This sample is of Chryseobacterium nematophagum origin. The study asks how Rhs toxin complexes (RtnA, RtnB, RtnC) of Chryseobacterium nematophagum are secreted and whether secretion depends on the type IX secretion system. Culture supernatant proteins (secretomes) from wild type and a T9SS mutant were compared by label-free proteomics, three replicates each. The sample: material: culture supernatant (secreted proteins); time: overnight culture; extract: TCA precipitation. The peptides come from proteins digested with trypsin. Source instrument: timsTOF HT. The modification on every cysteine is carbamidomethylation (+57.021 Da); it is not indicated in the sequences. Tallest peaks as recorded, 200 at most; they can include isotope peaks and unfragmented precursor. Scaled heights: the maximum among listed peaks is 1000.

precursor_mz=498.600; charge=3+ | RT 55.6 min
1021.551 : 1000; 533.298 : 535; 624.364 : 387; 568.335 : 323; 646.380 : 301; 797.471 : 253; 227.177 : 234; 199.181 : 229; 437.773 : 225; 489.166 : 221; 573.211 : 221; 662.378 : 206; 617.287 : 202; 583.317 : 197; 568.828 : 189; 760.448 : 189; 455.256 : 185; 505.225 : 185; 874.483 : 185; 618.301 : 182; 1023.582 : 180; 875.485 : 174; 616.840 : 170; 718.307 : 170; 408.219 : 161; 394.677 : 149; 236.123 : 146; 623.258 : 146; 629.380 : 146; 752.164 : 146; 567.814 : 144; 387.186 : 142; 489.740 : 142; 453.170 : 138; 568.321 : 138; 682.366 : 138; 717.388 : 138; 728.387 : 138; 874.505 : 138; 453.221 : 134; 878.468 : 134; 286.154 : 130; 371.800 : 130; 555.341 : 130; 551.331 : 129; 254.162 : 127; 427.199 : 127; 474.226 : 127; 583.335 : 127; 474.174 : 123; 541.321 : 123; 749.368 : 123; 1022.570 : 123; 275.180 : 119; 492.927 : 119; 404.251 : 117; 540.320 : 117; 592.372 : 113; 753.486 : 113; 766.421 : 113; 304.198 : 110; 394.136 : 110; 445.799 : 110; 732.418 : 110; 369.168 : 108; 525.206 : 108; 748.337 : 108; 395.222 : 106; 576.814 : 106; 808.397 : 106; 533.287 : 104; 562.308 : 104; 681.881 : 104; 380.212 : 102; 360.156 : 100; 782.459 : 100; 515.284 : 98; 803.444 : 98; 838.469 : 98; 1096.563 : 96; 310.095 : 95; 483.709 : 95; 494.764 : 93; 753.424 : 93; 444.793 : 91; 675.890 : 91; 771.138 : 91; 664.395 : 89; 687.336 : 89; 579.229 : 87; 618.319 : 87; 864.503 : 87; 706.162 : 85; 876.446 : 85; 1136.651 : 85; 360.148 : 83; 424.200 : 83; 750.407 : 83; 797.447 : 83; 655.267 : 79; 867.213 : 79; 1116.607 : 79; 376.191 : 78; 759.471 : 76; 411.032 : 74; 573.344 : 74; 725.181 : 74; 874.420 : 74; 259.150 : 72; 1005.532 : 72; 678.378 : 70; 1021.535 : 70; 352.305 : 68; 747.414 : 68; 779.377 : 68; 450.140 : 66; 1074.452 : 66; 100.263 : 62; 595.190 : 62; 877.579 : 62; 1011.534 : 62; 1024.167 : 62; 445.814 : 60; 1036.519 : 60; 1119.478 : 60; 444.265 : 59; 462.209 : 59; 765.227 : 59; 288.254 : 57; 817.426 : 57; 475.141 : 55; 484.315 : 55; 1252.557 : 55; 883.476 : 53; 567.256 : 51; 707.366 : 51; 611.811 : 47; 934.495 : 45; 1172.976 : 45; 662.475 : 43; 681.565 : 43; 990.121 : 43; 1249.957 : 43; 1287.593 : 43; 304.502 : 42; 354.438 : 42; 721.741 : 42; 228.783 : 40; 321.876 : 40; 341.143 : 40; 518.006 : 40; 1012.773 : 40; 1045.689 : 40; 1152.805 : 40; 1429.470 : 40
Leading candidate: MDIIFDLIEKEK (prob. 99%)
Elemental formula: C68H112N14O21S
Calculated mass: 1492.7847 Da
Backbone bonds with an ion: 9 of 11
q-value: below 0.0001
Observed mass: 1492.778 Da
Order taken from the database: K10-K12
Peak annotations:
b3: 360.156
internal EKE: 387.186
y3: 404.251
internal LIEK: 484.315
precursor-NH3+++: 492.927
y4-H2O: 515.284
y4: 533.298
y9++: 567.814
y9++ isotope: 568.321
y9++ 2nd isotope: 568.828
y10++: 624.364
y5: 646.380
y11++: 681.881
y6: 759.471
y7: 874.483
y7 isotope: 875.485
y8: 1021.551
y9-H2O: 1116.607